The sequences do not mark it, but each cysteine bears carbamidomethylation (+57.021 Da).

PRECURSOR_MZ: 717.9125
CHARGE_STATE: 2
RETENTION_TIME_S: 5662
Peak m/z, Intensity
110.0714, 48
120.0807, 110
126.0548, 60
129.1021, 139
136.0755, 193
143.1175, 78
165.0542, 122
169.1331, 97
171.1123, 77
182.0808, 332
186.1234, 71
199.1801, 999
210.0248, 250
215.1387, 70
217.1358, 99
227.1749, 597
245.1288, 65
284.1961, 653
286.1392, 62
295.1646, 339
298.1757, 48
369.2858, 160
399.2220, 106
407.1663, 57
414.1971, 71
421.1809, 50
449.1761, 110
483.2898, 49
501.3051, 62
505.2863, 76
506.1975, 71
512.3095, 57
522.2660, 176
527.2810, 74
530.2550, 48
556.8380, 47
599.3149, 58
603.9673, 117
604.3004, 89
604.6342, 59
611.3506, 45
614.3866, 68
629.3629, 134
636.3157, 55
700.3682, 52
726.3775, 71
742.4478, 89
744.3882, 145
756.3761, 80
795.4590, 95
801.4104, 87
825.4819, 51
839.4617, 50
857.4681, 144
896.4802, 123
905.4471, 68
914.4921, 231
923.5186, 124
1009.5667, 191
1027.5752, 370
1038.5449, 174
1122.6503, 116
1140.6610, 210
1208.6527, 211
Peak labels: 182.0808 y(1) +Y, 295.1646 y(2) +L, 795.4590 y(7), 923.5186 y(9) +GA, 1038.5449 y(10) +D, 1208.6527 y(12) +GL, 227.1749 b(2) +IL, 284.1961 b(3) +G, 512.3095 b(5) +LD, 825.4819 b(9), 1027.5752 b(11) +TT, 1140.6610 b(12) +I, 1009.5667 b(11)-H2O, 505.2863 b(11)-H2O++, 1122.6503 b(12)-H2O, 199.1801 a(2), 143.1175 LG-CO internal, 171.1123 LG internal, 186.1234 GK internal, 215.1387 TI internal, 286.1392 GLD internal, 399.2220 LGLD internal, 136.0755 imm(Y)
Top candidate: ILGLDGAGKTTILY
How sure: confident, 99%
Other possibilities: nothing close
Molecular formula: C66H111N15O20; Matched intensity: 58%; Bond coverage: 9 of 13; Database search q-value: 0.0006; Source protein: ADP-ribosylation factor-like protein 1 (ARL1, P40616)

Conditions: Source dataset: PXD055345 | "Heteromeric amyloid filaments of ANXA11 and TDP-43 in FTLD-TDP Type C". Sample organism: Homo sapiens. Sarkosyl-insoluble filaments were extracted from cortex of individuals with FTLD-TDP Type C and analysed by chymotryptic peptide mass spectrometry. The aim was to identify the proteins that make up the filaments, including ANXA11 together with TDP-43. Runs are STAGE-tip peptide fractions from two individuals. Sample details: material: prefrontal cortex, sarkosyl-insoluble filament extract; clinical group: FTLD-TDP type C; extract: sarkosyl-insoluble, chymotrypsin digest; fraction: 2. Digest: chymotrypsin. MS/MS on Q Exactive Plus, fragmentation by HCD.